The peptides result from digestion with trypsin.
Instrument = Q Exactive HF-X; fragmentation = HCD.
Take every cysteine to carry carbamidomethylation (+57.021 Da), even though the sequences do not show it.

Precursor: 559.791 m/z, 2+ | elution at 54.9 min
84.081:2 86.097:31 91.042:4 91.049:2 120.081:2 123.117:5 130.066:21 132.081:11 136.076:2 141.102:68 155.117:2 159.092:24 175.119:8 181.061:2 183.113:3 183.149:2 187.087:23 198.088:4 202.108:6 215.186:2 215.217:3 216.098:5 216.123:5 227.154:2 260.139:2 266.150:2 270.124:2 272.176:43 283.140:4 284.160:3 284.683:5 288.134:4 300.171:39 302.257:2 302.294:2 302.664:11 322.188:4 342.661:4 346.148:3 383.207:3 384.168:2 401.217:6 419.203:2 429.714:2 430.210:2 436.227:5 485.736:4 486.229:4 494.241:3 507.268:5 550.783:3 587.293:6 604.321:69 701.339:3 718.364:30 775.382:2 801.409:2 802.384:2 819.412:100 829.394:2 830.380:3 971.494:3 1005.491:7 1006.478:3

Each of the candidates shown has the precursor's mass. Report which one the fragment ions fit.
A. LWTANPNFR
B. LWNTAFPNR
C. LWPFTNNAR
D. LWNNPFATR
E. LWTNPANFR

E, LWTNPANFR.

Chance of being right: 99%
Labelled peaks: 175.12 -> y(1), 322.19 -> y(2), 436.23 -> y(3), 507.27 -> y(4), 604.32 -> y(5), 302.66 -> y(5)²⁺, 718.36 -> y(6), 819.41 -> y(7), 1005.49 -> y(8), 300.17 -> b(2), 401.22 -> b(3), 419.20 -> y(3)-NH3, 587.29 -> y(5)-NH3, 701.34 -> y(6)-NH3, 801.41 -> y(7)-H2O, 802.38 -> y(7)-NH3, 494.24 -> y(8)-H2O²⁺, 383.21 -> b(3)-H2O, 272.18 -> a(2), 550.78 -> p-H2O²⁺, 198.09 -> TN-H2O internal, 216.10 -> TN internal, 260.14 -> WT-CO internal, 270.12 -> WT-H2O internal, 283.14 -> NPA internal, 288.13 -> WT internal, 430.21 -> PANF internal, 86.10 -> L/I immonium, 120.08 -> F immonium, 159.09 -> W immonium